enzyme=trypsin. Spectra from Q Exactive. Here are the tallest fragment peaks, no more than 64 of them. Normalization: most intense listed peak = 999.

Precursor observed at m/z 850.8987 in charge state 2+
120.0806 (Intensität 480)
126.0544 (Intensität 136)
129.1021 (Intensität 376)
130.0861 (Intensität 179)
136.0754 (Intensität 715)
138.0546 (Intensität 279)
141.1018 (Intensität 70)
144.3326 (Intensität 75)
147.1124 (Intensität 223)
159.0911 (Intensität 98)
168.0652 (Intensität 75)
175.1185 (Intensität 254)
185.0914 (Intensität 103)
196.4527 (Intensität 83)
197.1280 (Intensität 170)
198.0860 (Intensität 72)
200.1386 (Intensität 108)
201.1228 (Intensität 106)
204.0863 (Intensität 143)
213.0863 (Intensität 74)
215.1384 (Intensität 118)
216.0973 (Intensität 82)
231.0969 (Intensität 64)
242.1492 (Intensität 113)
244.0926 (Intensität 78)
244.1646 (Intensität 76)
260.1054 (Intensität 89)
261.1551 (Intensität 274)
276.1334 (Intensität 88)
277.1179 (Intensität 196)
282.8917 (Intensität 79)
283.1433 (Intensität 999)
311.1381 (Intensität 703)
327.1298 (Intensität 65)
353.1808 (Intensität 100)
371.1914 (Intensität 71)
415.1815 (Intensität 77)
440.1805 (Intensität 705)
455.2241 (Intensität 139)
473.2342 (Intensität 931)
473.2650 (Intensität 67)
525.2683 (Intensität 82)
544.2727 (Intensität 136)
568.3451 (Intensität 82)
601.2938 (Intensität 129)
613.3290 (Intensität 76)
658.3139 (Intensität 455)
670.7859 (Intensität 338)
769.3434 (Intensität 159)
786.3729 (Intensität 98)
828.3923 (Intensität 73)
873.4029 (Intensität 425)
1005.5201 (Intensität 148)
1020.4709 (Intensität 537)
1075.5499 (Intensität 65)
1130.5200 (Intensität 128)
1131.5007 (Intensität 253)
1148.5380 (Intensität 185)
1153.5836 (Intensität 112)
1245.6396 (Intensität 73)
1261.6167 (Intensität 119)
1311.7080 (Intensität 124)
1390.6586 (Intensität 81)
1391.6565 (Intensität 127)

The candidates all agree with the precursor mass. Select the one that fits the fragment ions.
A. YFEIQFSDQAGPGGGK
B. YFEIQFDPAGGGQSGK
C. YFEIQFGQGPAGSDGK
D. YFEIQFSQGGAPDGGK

D

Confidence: near certain, 99%
Peak assignments: y1 at 147.1124, y3 at 261.1551, y5 at 473.2342, y6 at 544.2727, y7 at 601.2938, y8 at 658.3139, y9 at 786.3729, y10 at 873.4029, y11 at 1020.4709, y12 at 1148.5380, y13 at 1261.6167, y14 at 1390.6586, b2 at 311.1381, b3 at 440.1805, b6 at 828.3923, y1-H2O at 129.1021, y1-NH3 at 130.0861, y5-H2O at 455.2241, y9-NH3 at 769.3434, y12-H2O at 1130.5200, y12-NH3 at 1131.5007, a2 at 283.1433, internal PD-CO at 185.0914, internal SQ-H2O at 198.0860, internal PD at 213.0863, internal SQ at 216.0973, internal IQ at 242.1492, internal QF at 276.1334, internal FE at 277.1179, internal PDGG at 327.1298, internal EIQ-H2O at 353.1808, internal EIQ at 371.1914, immonium F at 120.0806, immonium Y at 136.0754, y14 isotope at 1391.6565